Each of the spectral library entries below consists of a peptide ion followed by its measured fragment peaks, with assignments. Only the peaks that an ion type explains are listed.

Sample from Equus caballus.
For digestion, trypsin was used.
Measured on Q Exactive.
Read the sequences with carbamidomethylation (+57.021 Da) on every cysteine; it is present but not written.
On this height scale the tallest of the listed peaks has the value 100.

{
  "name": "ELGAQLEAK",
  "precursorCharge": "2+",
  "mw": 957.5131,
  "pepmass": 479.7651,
  "mz_values": [101.071, 102.055, 129.066, 129.102, 130.086, 143.118, 147.113, 171.113, 200.103, 200.140, 201.087, 201.124, 214.155, 215.139, 218.150, 225.123, 242.150, 243.134, 257.124, 282.145, 285.666, 329.182, 347.193, 353.181, 370.209, 371.192, 460.277, 570.325, 571.309, 588.336, 659.374, 716.394],
  "intensity_values": [71, 41, 43, 63, 38, 20, 51, 11, 11, 10, 5, 8, 7, 100, 52, 56, 8, 19, 38, 12, 6, 28, 24, 16, 12, 10, 24, 7, 21, 12, 6, 34],
  "ion": ["Imm-Q", "a1", "int. GA", "y1-H2O", "y1-NH3", "int. LG-CO", "y1", "int. LG", "int. AQ", "y2-H2O", "int. EA", "y2-NH3", "int. QL-CO", "a2", "y2", "b2-H2O", "int. QL", "b2", "int. GAQ", "b3-H2O", "y5-H2O++", "y3-H2O", "y3", "b4-H2O", "int. LGAQ", "b4", "y4", "y5-H2O", "y5-NH3", "y5", "y6", "y7"]
}
Estimated probability: 0.99

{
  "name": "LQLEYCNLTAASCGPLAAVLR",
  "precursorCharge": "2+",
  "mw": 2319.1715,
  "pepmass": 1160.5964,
  "mz_values": [136.076, 175.119, 225.123, 242.150, 243.134, 324.100, 355.234, 458.308, 1043.567, 1114.607, 1185.640, 1286.688, 1513.806, 1673.835, 1674.842, 1836.898],
  "intensity_values": [33, 23, 18, 100, 20, 11, 23, 11, 41, 49, 47, 70, 17, 21, 26, 25],
  "ion": ["Imm-Y", "y1", "b2-NH3", "b2", "int. LE", "int. YC", "b3", "y4", "y10", "y11", "y12", "y13", "y15", "y16", "y16 iso1", "y17"]
}
Estimated probability: 0.99